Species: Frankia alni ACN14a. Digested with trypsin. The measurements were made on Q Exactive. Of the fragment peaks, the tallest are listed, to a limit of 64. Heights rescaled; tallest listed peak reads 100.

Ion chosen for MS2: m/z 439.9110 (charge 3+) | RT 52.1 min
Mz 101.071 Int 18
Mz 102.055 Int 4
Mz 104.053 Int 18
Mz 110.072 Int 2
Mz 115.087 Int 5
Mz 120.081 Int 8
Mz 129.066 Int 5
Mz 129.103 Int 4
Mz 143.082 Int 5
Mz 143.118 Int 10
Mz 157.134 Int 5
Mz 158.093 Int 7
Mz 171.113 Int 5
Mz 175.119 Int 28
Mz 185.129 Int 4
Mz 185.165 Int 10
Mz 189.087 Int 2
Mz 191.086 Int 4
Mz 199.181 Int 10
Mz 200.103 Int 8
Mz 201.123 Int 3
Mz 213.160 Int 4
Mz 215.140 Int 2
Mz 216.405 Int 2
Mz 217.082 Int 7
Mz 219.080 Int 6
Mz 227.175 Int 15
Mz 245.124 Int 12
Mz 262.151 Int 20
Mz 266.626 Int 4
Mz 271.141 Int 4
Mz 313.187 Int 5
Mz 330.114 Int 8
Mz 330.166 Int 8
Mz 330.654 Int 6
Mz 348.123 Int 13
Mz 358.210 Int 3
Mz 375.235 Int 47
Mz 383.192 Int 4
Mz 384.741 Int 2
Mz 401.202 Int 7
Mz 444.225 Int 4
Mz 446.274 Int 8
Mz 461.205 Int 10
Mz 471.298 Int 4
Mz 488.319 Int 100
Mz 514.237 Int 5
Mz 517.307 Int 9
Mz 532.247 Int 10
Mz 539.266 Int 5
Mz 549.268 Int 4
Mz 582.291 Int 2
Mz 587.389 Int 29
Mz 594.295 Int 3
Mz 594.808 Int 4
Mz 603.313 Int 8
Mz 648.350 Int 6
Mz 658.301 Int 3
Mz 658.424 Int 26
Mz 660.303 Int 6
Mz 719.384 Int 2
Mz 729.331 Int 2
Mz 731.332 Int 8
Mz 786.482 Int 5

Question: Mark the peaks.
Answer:
- 175.12: y1 +R
- 262.15: y2 +S
- 375.24: y3 +L
- 488.32: y4 +L
- 587.39: y5 +V
- 658.42: y6 +A
- 786.48: y7 +Q
- 219.08: b2 +MS
- 348.12: b3 +E
- 461.21: b4 +L
- 532.25: b5 +A
- 660.30: b6 +Q
- 731.33: b7 +A
- 158.09: y1-NH3
- 245.12: y2-NH3
- 358.21: y3-NH3
- 471.30: y4-NH3
- 384.74: y7-H2O 2+
- 330.11: b3-H2O
- 514.24: b5-H2O
- 191.09: a2
- 143.12: int(AV-CO)
- 157.13: int(LA-CO)
- 171.11: int(AV)
- 185.13: int(LA)
- 185.17: int(VL-CO)
- 189.09: int(SE-CO)
- 199.18: int(LL-CO)
- 200.10: int(AQ)
- 201.12: int(LS)
- 213.16: int(VL)
- 217.08: int(SE)
- 227.18: int(LL)
- 271.14: int(AQA)
- 313.19: int(LAQ)
- 330.17: int(SEL)
- 401.20: int(SELA)
- 101.07: Imm-Q
- 102.06: Imm-E
- 104.05: Imm-M

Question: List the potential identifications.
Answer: MSELAQAVLLSR
Confidence: 0.99
Alternatives: none in contention

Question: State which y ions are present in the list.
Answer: y1, y2, y3, y4, y5, y6 and y7.

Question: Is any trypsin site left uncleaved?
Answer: Missed cleavages: none.

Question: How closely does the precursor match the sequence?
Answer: Error in ppm: -0.8 (calculated m/z 439.9114).